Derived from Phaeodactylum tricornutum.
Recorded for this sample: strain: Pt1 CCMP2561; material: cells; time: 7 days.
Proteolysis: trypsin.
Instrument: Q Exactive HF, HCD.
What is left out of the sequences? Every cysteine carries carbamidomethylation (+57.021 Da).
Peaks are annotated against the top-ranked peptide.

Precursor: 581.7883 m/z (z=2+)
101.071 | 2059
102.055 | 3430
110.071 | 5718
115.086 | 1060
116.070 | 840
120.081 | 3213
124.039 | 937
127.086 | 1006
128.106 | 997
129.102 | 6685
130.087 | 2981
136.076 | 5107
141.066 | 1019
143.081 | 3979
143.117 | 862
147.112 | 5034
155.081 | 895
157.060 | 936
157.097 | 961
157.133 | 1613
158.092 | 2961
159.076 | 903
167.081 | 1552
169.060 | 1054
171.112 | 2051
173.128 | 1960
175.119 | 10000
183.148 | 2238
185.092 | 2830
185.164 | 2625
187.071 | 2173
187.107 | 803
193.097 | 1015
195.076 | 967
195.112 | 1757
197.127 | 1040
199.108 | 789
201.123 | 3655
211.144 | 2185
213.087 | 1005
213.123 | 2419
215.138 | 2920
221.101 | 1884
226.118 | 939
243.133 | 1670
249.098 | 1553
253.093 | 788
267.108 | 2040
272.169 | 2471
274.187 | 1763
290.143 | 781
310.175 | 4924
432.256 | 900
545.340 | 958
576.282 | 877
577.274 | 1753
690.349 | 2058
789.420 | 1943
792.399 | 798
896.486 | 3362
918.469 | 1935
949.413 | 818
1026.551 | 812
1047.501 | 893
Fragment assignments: 175.119 is y1; 432.256 is y4; 545.340 is y5; 187.071 is b2; 158.092 is y1-NH3; 169.060 is b2-H2O; 102.055 is a1; 159.076 is a2
Candidate: EGENSTLSIGR, fairly confident
Elemental formula: C46H79N15O20
Calculated monoisotopic mass: 1161.5626 Da
Bonds covered: 4 of 10
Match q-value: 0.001
Residues whose order the peaks leave open: E1-G2, E3-T6, S8-G10